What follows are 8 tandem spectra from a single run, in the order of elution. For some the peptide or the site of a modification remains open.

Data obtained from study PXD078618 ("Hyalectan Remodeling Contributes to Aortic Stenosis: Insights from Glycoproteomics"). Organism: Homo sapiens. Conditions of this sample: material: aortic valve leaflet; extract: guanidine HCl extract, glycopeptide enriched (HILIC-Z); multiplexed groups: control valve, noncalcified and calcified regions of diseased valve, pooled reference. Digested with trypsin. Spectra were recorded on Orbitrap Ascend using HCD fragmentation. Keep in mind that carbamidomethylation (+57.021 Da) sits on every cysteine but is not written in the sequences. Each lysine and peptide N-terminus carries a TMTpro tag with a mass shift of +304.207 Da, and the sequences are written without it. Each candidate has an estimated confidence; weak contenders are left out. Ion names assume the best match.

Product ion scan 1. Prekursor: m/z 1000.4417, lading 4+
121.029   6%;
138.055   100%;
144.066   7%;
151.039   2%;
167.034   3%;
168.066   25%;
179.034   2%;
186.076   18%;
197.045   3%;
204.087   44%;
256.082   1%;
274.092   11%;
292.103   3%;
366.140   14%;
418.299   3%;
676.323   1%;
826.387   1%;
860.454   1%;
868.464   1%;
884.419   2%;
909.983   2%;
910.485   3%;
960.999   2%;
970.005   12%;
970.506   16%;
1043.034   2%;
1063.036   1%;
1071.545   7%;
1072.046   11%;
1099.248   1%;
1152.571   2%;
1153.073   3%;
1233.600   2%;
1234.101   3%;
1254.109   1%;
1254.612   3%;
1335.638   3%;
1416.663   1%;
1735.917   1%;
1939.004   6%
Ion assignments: ox HexNAc fragment = 138.055, ox HexNAc fragment = 144.066, ox HexNAc-2H2O = 168.066, ox HexNAc-H2O = 186.076, ox HexNAc = 204.087, ox NeuAc-H2O = 274.092, ox NeuAc = 292.103, ox HexHexNAc = 366.140, b1 = 418.299, y6 = 826.387, Y0 2+ = 868.464, Y1 2+ = 970.005, Y1 2+ iso1 = 970.506, Y1+Fuc 2+ = 1043.034, Y2 2+ = 1071.545, Y2 2+ iso1 = 1072.046, Y3 2+ = 1152.571, Y3 2+ iso1 = 1153.073, Y4 2+ = 1233.600, Y4 2+ iso1 = 1234.101, Y0 = 1735.917, Y1 = 1939.004
Possible identities: {"IHQN[Glycan:HexNAc5Hex5Fuc1NeuAc1]ITYQVCR": "strong"}
PTMs: an N-glycan of composition HexNAc5Hex5Fuc1NeuAc1 on N4
Cleavages seen: 2 of 10
Protein: Nidogen-2 (NID2, Q14112)
Residues whose order the peaks leave open: H2-I5, T6-R11

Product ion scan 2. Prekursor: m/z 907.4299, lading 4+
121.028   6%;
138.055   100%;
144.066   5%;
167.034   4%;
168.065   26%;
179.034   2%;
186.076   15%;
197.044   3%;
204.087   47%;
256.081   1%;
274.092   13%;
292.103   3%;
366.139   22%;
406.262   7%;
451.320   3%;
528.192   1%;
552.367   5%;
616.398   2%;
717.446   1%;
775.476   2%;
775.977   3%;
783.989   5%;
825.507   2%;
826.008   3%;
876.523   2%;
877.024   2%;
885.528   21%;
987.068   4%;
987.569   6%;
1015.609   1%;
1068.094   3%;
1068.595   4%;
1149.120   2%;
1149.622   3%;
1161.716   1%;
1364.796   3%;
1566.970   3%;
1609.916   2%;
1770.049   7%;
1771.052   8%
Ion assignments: ox HexNAc fragment = 138.055, ox HexNAc fragment = 144.066, ox HexNAc-2H2O = 168.065, ox HexNAc-H2O = 186.076, ox HexNAc = 204.087, ox NeuAc-H2O = 274.092, ox NeuAc = 292.103, ox HexHexNAc = 366.139, b1 = 406.262, y1 = 451.320, ox Hex2HexNAc = 528.192, y2 = 552.367, b3 = 616.398, b4 = 717.446, Y0 2+ = 783.989, Y1 2+ = 885.528, Y2 2+ = 987.068, Y2 2+ iso1 = 987.569, b7 = 1015.609, Y3 2+ = 1068.094, Y3 2+ iso1 = 1068.595, Y4 2+ = 1149.120, Y4 2+ iso1 = 1149.622, y8 = 1161.716, Y0 = 1566.970, Y1 = 1770.049, Y1 iso1 = 1771.052
Possible identities: {"TPLTANITK with an N-glycan of about 2060 Da, composition not settled": "strong"}

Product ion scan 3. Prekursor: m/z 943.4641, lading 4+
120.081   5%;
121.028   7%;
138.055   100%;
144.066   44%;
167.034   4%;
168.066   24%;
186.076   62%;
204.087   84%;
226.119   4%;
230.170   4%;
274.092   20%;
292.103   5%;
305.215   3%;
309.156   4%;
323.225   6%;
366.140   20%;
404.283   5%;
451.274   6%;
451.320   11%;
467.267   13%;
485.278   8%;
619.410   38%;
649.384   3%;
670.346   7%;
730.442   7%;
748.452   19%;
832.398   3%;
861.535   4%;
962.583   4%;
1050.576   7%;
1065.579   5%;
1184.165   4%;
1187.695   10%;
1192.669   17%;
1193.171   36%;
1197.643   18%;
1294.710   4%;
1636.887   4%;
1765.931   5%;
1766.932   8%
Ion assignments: Imm-F = 120.081, ox HexNAc fragment = 138.055, ox HexNAc fragment = 144.066, ox HexNAc-2H2O = 168.066, ox HexNAc-H2O = 186.076, ox HexNAc = 204.087, int PQ = 226.119, ox NeuAc-H2O = 274.092, ox NeuAc = 292.103, tag ion = 305.215, ox HexHexNAc = 366.140, b1 = 404.283, y1 = 451.320, y3 = 619.410, b4 = 649.384, b5-H2O = 730.442, b5 = 748.452, y5 = 861.535, y6 = 962.583, b8 = 1050.576, y8 = 1187.695, Y0 2+ = 1192.669, Y0 2+ iso1 = 1193.171, b9 = 1197.643, b13 = 1636.887, b14 = 1765.931, b14 iso1 = 1766.932
Possible identities: {"VSGTVSTNFPQTIEPAK plus O-linked sugar of composition HexNAc3Hex3NeuAc1 (+1386.492 Da), site not determined": "strong"}

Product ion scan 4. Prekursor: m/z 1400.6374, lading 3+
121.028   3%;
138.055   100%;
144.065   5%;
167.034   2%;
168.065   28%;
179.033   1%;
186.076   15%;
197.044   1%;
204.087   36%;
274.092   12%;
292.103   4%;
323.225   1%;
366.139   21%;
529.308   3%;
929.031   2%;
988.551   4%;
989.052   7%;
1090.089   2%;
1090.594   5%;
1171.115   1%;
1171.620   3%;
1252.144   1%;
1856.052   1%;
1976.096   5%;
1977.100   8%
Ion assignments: none made
Possible identities: unknown

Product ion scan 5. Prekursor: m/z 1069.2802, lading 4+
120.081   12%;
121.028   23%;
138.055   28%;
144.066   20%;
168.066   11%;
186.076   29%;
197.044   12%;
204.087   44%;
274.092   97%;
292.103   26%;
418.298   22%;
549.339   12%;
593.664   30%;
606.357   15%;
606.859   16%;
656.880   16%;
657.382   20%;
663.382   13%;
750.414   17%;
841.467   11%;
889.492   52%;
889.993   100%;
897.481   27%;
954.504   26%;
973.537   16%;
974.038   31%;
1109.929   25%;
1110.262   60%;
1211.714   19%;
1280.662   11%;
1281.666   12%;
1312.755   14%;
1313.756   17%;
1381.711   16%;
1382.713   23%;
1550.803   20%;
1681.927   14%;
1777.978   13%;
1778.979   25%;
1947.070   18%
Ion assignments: none made
Possible identities: no peptide assigned

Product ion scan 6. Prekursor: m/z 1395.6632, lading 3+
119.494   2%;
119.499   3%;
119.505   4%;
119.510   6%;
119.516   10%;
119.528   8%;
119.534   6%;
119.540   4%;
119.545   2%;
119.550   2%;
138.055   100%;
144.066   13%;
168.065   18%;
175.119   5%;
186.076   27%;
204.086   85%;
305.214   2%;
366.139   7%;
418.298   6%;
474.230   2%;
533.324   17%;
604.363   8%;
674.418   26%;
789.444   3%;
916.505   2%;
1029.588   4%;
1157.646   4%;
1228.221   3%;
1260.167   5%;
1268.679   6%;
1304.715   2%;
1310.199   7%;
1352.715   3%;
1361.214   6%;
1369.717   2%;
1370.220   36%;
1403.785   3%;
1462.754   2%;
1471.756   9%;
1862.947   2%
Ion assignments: ox HexNAc fragment = 138.055, ox HexNAc fragment = 144.066, ox HexNAc-2H2O = 168.065, y1 = 175.119, ox HexNAc-H2O = 186.076, ox HexNAc = 204.086, tag ion = 305.214, ox HexHexNAc = 366.139, b1 = 418.298, b2 = 533.324, b3 = 604.363, y6 = 674.418, y7 = 789.444, b6 = 916.505, b7 = 1029.588, b8 = 1157.646, Y0 2+ = 1268.679, b9 = 1304.715, Y1 2+ = 1370.220, b10 = 1403.785, Y2 2+ = 1471.756, b14 = 1862.947
Possible identities: {"LDAPTNLQFVNETDSTVLVR plus an N-glycan near 1648 Da; its composition is open, taking the precursor as the M+1 isotope peak": "strong"}

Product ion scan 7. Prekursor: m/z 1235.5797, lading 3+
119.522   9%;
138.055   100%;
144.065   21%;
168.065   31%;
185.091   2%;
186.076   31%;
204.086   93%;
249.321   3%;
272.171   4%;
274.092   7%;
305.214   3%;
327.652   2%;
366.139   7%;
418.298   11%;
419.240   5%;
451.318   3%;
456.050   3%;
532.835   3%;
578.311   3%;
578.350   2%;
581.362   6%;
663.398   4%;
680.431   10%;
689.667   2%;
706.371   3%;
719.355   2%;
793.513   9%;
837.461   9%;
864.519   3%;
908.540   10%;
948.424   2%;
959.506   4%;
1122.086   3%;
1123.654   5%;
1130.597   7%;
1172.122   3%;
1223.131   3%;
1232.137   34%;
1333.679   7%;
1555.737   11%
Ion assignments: ox HexNAc fragment = 138.055, ox HexNAc fragment = 144.065, ox HexNAc-2H2O = 168.065, ox HexNAc-H2O = 186.076, ox HexNAc = 204.086, y2 = 272.171, tag ion = 305.214, ox HexHexNAc = 366.139, b1 = 418.298, y3 = 419.240, b2 = 581.362, b3 = 680.431, b4 = 793.513, y7 = 837.461, b5 = 908.540, Y0 2+ = 1130.597, Y1 2+ = 1232.137, Y2 2+ = 1333.679
Possible identities: {"IYVLDGTQNDTAFVFPR, glycosylated (about 1445 Da of glycan, composition uncertain)": "strong"}

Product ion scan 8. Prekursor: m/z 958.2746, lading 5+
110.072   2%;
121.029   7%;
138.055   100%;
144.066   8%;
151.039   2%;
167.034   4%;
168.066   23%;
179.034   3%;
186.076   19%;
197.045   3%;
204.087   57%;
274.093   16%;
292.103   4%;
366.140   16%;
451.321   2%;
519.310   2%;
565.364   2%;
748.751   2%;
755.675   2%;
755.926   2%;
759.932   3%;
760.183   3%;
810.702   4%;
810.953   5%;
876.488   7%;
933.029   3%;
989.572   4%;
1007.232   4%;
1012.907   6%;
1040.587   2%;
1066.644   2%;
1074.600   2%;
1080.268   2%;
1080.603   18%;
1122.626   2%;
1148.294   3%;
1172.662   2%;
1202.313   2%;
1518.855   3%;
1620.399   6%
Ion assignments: none made
Possible identities: no confident match